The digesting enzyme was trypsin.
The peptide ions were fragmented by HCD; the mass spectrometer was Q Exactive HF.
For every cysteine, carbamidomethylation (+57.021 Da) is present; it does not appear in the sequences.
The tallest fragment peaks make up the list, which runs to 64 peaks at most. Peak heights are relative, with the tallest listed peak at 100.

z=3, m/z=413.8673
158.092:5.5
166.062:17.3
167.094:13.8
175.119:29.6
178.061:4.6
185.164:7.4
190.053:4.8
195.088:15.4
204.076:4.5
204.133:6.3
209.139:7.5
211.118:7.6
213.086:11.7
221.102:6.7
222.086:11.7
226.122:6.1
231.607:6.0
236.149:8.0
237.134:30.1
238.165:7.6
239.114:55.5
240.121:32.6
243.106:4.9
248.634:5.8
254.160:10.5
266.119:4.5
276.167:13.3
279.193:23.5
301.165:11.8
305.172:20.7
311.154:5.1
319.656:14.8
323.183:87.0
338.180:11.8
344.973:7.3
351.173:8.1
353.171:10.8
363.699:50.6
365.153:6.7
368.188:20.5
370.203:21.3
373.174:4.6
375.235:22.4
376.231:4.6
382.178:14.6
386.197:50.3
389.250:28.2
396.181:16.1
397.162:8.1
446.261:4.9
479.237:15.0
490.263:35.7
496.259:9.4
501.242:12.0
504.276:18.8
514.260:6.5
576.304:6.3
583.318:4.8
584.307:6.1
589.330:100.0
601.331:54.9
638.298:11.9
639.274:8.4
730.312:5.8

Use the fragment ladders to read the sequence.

Precursor m/z = 413.8673, charge = 3+, neutral mass = 1238.580 Da.

y ions in order from the C-terminus, measured from water plus a proton (19.018):
y1 175.119: +156.101 = R
y2 276.167: +101.048 = T
y3 389.250: +113.083 = L/I
y4 504.276: +115.026 = D
y5 601.331: +97.055 = P
Intact peptide (MH+) less the final y ion: 638.26 = an open gap

b ladder as read from the N-terminus, with a proton (1.007) as the base:
b2 237.134: +236.127 = a gap that may be H + V (this step gives no order)
b3 351.173: +114.039 = N
b4 479.237: +128.064 = Q

Joining the ladders at b 479.237 and y 601.331: 160.03 = C(+57.02)

What the steps support is [236.127]NQCPDLTR; they leave the rest open. L is written for L/I.

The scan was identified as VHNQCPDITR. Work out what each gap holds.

Gap 236.127 -> VH (236.127)
Total: 1238.583 Da calculated, 1238.580 Da from the precursor.

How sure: 0.99
Peak labels: y1-17 (158.092) | y1 (175.119) | a2 (209.139) | b4-17(2+) (231.607) | b2 (237.134) | b4(2+) (240.121) | y2 (276.167) | y5(2+) (301.165) | a3 (323.183) | b3 (351.173) | y3 (389.250) | b4 (479.237) | y4 (504.276) | y5-18 (583.318) | y5-17 (584.307) | y5 (601.331)